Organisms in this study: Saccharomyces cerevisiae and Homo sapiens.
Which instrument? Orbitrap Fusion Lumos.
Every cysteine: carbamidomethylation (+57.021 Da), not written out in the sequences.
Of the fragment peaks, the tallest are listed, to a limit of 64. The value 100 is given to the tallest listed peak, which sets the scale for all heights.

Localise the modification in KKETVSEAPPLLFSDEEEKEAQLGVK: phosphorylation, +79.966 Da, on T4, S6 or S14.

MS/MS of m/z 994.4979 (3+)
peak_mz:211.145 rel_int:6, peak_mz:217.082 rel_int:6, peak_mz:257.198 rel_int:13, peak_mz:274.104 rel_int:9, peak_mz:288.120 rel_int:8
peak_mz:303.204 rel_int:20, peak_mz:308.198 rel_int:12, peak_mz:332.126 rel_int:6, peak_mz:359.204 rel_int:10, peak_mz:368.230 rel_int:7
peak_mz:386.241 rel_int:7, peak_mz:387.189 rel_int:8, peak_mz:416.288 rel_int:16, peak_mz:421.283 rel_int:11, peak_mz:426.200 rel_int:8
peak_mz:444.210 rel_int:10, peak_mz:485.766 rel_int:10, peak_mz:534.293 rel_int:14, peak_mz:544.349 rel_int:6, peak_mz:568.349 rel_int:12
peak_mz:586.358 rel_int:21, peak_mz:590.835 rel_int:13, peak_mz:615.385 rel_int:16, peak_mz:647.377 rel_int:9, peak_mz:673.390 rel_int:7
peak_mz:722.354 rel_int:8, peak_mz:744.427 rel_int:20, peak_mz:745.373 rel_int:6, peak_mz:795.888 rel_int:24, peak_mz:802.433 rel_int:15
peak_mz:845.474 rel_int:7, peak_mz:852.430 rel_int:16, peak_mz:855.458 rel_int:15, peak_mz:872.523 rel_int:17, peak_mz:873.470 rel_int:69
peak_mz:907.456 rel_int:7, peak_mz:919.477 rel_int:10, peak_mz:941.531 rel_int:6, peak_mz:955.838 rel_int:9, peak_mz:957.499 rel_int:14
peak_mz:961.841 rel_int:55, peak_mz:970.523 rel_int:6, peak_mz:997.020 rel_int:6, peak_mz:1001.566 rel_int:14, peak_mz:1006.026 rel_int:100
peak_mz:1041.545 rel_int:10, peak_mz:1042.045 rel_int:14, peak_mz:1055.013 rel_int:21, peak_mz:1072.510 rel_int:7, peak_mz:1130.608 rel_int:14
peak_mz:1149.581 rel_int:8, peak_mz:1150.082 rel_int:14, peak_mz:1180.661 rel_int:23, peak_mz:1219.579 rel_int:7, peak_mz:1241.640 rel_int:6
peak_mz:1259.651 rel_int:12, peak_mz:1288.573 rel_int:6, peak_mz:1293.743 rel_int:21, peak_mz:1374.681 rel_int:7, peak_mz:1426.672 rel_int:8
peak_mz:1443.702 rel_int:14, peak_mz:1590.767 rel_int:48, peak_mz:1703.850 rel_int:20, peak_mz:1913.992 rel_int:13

b8 at 873.470, b11 at 1180.661 and b12 at 1293.743 can be explained by S14 but not by S6. The site that agrees with b8 at 873.470, b11 at 1180.661 and b12 at 1293.743 is S14 and not T4. So it is S14: KKETVSEAPPLLFS[Phospho]DEEEKEAQLGVK.

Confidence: confident
Fragment assignments: 211.15 is int(PL); 217.08 is int(SE); 257.20 is b2; 288.12 is int(SEA); 303.20 is y3; 308.20 is y6++; 368.23 is b3-H2O; 386.24 is b3; 387.19 is int(EEK); 416.29 is y4; 421.28 is int(PPLL); 485.77 is b9++; 534.29 is b10++; 544.35 is y5; 568.35 is b5-H2O; 586.36 is b5; 590.84 is b11++; 615.39 is y6; 647.38 is b12++; 673.39 is b6; 722.35 is y13-H3PO4++; 744.43 is y7; 802.43 is b7; 845.47 is a8; 852.43 is y15-H3PO4++; 855.46 is b8-H2O; 872.52 is y8; 873.47 is b8; 957.50 is y17-H3PO4++; 961.84 is parent-H3PO4+++; 970.52 is b9; 1001.57 is y9; 1006.03 is y18-H3PO4++; 1041.55 is y19-H3PO4++; 1042.05 is y19-H3PO4++ iso1; 1055.01 is y18++; 1130.61 is y10; 1149.58 is y21-H3PO4++; 1150.08 is y21-H3PO4++ iso1; 1180.66 is b11; 1219.58 is b21++; 1241.64 is y11-H2O; 1259.65 is y11; 1293.74 is b12; 1374.68 is y12; 1443.70 is y13-H3PO4; 1703.85 is y15-H3PO4; 1913.99 is y17-H3PO4